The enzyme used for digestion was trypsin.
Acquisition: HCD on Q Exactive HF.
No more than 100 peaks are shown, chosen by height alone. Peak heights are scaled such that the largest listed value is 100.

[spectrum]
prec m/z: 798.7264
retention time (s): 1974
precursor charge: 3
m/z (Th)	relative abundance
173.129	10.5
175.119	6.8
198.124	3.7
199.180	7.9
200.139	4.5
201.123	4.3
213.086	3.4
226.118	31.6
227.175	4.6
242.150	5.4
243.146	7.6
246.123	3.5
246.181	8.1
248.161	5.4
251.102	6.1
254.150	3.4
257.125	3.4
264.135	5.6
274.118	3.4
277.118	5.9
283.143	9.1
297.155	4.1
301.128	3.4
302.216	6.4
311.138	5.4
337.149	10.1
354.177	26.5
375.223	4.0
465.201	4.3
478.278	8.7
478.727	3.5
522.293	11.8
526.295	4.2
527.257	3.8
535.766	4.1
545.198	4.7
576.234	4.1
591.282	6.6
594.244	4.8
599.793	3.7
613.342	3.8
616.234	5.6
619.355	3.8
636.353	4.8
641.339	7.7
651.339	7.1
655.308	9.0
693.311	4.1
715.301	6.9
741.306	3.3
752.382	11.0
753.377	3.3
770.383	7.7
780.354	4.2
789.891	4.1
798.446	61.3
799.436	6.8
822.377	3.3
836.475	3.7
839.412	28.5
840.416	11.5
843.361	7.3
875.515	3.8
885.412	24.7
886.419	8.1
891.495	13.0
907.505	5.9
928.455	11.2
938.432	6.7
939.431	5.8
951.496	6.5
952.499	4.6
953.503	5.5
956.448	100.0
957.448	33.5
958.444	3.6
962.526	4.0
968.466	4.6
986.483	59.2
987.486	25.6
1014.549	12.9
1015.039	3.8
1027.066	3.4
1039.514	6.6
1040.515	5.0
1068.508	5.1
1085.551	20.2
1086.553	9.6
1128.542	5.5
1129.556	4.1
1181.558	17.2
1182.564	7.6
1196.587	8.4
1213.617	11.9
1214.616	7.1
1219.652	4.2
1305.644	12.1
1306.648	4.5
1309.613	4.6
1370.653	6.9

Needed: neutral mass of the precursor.
A neutral mass of 2393.157 Da follows from (m/z − 1.00728) × 3.

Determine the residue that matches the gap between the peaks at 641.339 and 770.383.
Here the gap is 129.044, a match for glutamate (E) with its residue mass of 129.043.

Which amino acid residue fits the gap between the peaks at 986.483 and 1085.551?
The gap equals 99.068 and corresponds to valine (V), which has a residue mass of 99.068.

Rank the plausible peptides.
IQVHYEDAPQQVFSTEFEVK
Match probability: 99%

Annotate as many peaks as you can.
| m/z | ion |
|---|---|
| 956.448 | b8 |
| 986.483 | y8 |
| 957.448 | b8 iso1 |
| 226.118 | int(PQ) |
| 839.412 | y7 |
| 354.177 | int(PQQ) |
| 987.486 | y8 iso1 |
| 885.412 | b7 |
| 1085.551 | y9 |
| 1181.558 | b10 |
| 1213.617 | y10 |
| 522.293 | y4 |
| 840.416 | y7 iso1 |
| 928.455 | a8 |
| 752.382 | y6 |
| 1086.553 | y9 iso1 |
| 655.308 | b11^2+ |
| 478.278 | b4 |
| 1196.587 | y10-NH3 |
| 886.419 | b7 iso1 |
| 246.181 | y2 |
| 770.383 | b6 |
| 641.339 | b5 |
| 1182.564 | b10 iso1 |
| 651.339 | y5 |
| 1214.616 | y10 iso1 |
| 938.432 | b8-H2O |
| 591.282 | b10^2+ |
| 277.118 | int(EF) |
| 939.431 | b8-H2O iso1 |
| 242.150 | b2 |
| 545.198 | int(HYED) |
| 968.466 | y8-H2O |
| 1309.613 | b11 |
| 465.201 | int(FSTE) |
| 297.155 | int(APQ) |
| 375.223 | y3 |
| 613.342 | a5 |
| 527.257 | b9^2+ |
| 198.124 | int(PQ-CO) |
| 958.444 | b8 iso2 |
| 478.727 | b8^2+ |
| 257.125 | int(QQ) |
| 301.128 | int(HY) |